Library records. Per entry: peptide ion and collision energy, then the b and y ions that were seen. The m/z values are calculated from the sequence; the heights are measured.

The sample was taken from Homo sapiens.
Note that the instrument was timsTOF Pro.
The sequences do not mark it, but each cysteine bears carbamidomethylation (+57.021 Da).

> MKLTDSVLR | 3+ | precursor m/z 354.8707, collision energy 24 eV
288.203 54 y2
373.227 53 b3
387.271 75 y3
388.205 94 b7 2+
466.282 59 y8 2+
474.303 100 y4
589.301 55 b5
589.330 58 y5
676.333 30 b6
690.378 46 y6
803.462 56 y7

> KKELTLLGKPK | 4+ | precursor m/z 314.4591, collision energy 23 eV
244.166 95 y2
372.261 63 y3
429.282 100 y4
542.366 29 y5
600.372 95 b5
713.456 94 b6

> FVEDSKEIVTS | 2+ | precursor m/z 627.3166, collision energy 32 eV
207.098 100 y2
247.144 79 b2
376.187 64 b3
491.214 65 b4
578.246 56 b5
676.388 37 y6
706.341 12 b6
763.420 56 y7
835.383 35 b7
878.447 28 y8
948.467 48 b8
1007.489 48 y9
1047.536 44 b9
1106.558 29 y10

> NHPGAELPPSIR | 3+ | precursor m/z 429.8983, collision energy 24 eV
252.109 32 b2
288.203 44 y2
375.235 22 y3
472.288 100 y4
477.220 44 b5
569.341 91 y5
606.263 88 b6
682.425 26 y6
719.347 50 b7
816.400 39 b8

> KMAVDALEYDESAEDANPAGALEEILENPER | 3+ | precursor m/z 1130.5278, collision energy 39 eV
365.202 29 b7 2+
401.214 40 y3
430.248 28 b4
515.257 100 y4
545.275 27 b5
564.780 32 y9 2+
616.312 33 b6
644.300 73 y5
676.806 40 b12 2+
729.396 27 b7
757.384 35 y6
769.396 45 y14 2+
776.845 18 b14 2+
826.418 21 y15 2+
834.359 22 b15 2+
858.439 18 b8
861.936 8 y16 2+
869.877 23 b16 2+
870.468 18 y7
926.899 27 b17 2+
975.425 25 b18 2+
983.971 25 y18 2+
999.511 3 y8
1010.944 34 b19 2+
1019.490 31 y19 2+
1021.502 10 b9
1039.455 43 b20 2+
1063.006 32 y20 2+
1074.973 23 b21 2+
1128.553 18 y9
1131.515 11 b22 2+
1136.529 36 b10
1196.036 22 b23 2+
1241.637 27 y10
1260.558 28 b24 2+
1265.572 24 b11
1312.674 9 y11
1317.100 42 b25 2+
1369.696 6 y12
1373.642 7 b26 2+
1423.641 15 b13
1438.163 7 b27 2+
1440.733 17 y13
1495.185 23 b28 2+
1537.786 3 y14
1552.684 13 b14
1651.829 7 y15

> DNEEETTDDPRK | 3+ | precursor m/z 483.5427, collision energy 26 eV
400.267 79 y3
416.712 100 y7 2+
515.294 79 y4
610.276 59 y10 2+
630.321 58 y5
731.368 42 y6
1090.501 30 y9

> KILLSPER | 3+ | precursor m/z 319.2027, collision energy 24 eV
304.162 57 y2
355.270 53 b3
401.214 100 y3
468.354 37 b4
488.246 79 y4
555.386 10 b5
601.330 37 y5

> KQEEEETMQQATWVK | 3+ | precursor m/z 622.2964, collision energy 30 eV
246.181 24 y2
386.203 25 b3
432.261 23 y3
437.693 40 b7 2+
503.213 27 b8 2+
515.246 11 b4
533.308 39 y4
567.243 34 b9 2+
604.345 47 y5
644.289 100 b5
732.404 93 y6
773.331 31 b6
860.462 8 y7
874.379 29 b7
991.503 11 y8
1005.419 29 b8
1092.551 16 y9
1133.478 14 b9
1221.593 41 y10

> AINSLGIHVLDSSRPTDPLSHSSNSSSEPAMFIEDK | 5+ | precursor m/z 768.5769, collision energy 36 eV
262.140 70 y2
299.171 59 b3
326.171 68 y5 2+
386.203 13 b4
391.182 77 y3
391.691 43 y6 2+
427.210 40 y7 2+
475.736 99 y8 2+
499.287 42 b5
504.266 27 y4
556.309 31 b6
651.335 100 y5
654.351 19 b13 2+
669.393 29 b7
727.827 61 y13 2+
732.402 52 b14 2+
782.375 67 y6
806.452 78 b8
814.859 30 y15 2+
831.452 33 b16 2+
853.412 51 y7
883.388 27 y16 2+
888.966 55 b17 2+
905.520 31 b9
937.492 35 b18 2+
950.465 49 y8
994.034 44 b19 2+
1031.973 37 y19 2+
1037.550 39 b20 2+
1106.079 44 b21 2+
1133.631 47 b11
1166.540 31 y10
1193.111 44 b23 2+
1529.247 47 b30 2+